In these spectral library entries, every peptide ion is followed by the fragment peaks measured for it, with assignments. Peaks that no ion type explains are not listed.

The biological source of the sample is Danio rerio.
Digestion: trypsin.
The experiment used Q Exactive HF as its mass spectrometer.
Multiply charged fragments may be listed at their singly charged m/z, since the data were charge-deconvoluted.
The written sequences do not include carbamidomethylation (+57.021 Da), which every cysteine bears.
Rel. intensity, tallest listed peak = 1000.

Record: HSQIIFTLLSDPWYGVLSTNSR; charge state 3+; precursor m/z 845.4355
1) '120.082','1000' immonium F
2) '136.076','579' immonium Y
3) '159.092','133' immonium W
4) '175.119','179' y1
5) '405.217','136' b7-18^2
6) '466.240','136' b4
7) '564.276','272' y5
8) '579.322','141' b5
9) '677.358','315' y6
10) '827.428','276' b7
11) '833.449','857' y8
12) '922.502','118' b8-18
13) '940.524','163' b8
14) '996.509','466' y9
15) '1053.613','122' b9
16) '1182.575','343' y10
17) '1279.648','527' y11
Match confidence: confident, 99%

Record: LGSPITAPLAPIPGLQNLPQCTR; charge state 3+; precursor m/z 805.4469
1) '175.119','48' y1
2) '183.150','79' PI-28 internal
3) '185.129','27' LA internal
4) '211.144','38' PI internal
5) '228.135','27' NL internal
6) '268.166','58' IPG internal
7) '282.180','47' APL internal
8) '331.157','33' y5^2
9) '365.219','26' PIPG internal
10) '383.230','22' PITA internal
11) '396.225','86' PGLQ internal
12) '436.199','34' y3
13) '492.316','48' PLAPI internal
14) '510.268','57' PGLQN internal
15) '622.359','85' b7-18
16) '640.365','92' b7
17) '644.282','33' y5-17
18) '661.308','739' y5
19) '774.396','100' y6
20) '832.478','72' b9-18
21) '850.496','45' b9
22) '888.432','211' y7
23) '903.532','70' b10-18
24) '921.552','101' b10
25) '999.472','28' y8-17
26) '1016.503','98' y8
27) '1131.666','68' b12
28) '1186.610','78' y10
29) '1266.628','75' y11-17
30) '1283.654','1000' y11
Match confidence: confident, 98%

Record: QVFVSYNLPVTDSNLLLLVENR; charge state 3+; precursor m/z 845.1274
1) '175.119','290' y1
2) '197.130','116' PV internal
3) '200.140','245' a2
4) '201.123','502' VT internal
5) '217.084','99' TD internal
6) '219.150','210' VF-28 internal
7) '227.176','101' LL internal
8) '228.135','296' b2
9) '247.145','159' VF internal
10) '289.161','356' y2
11) '358.176','127' b3-17
12) '375.206','173' b3
13) '413.202','163' PVTD internal
14) '418.204','440' y3
15) '517.272','504' y4
16) '630.361','579' y5
17) '743.447','1000' y6
18) '856.519','691' y7
19) '933.480','143' b8-18
20) '934.472','485' b8-17
21) '951.492','358' b8
22) '969.601','179' y8
23) '1386.748','305' y12
Match confidence: confident, 99%

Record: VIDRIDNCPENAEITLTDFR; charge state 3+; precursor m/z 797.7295
1) '175.120','369' y1
2) '185.165','540' a2
3) '213.159','225' b2
4) '322.188','549' y2
5) '341.145','262' PEN internal
6) '538.266','219' y4
7) '651.342','175' y5
8) '712.397','140' b6
9) '752.391','1000' y6
10) '826.445','500' b7
11) '865.478','819' y7
12) '958.472','189' a8
13) '986.470','585' b8
14) '994.519','531' y8
15) '1065.552','301' y9
16) '1179.594','188' y10
17) '1212.565','246' b10
18) '1397.651','301' b12
19) '1405.701','135' y12
Match confidence: fairly confident, 90%